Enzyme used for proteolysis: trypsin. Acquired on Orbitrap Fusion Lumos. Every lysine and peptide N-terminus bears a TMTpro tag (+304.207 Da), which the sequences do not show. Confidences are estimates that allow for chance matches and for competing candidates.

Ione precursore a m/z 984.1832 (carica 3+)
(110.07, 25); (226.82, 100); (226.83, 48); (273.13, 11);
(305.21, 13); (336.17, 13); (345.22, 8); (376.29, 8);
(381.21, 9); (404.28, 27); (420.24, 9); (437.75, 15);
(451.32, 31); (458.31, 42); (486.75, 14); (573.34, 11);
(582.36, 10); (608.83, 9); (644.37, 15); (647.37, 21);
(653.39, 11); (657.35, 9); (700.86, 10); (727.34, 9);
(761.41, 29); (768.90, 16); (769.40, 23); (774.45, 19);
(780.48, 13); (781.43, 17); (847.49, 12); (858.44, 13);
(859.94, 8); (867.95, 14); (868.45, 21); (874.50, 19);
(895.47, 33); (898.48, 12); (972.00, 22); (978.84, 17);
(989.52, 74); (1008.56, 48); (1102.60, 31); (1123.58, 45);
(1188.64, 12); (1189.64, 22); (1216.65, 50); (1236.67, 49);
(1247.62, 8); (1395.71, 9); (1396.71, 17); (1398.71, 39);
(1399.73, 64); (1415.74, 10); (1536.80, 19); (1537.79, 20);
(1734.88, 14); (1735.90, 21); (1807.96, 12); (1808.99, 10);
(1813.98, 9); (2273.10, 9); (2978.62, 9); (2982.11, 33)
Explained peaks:
  110.07 H immonium
  305.21 intact tag
  336.17 PTH internal
  345.22 y3
  376.29 a1
  404.28 b1
  458.31 y4
  573.34 y5
  644.37 y6
  647.37 b3
  727.34 PTHYLD internal
  761.41 b4
  768.90 y13^2
  769.40 y13^2 M+1
  781.43 y7
  867.95 y15^2
  868.45 y15^2 M+1
  874.50 b5
  895.47 y8
  972.00 b14^2
  989.52 b6
  1008.56 y9
  1102.60 b7
  1123.58 y10
  1188.64 a8
  1216.65 b8
  1236.67 y11
  1399.73 y12
  1536.80 y13
  1537.79 y13 M+1
  1734.88 y15
  1735.90 y15 M+1
Rank 1: VNENLDINPTHYLDINHADIVAR - 0.99
Formula: C123[13C]7H205N35[15N]2O41
Calculated mass: 2949.5269 Da
Precursor error: +0.3 ppm
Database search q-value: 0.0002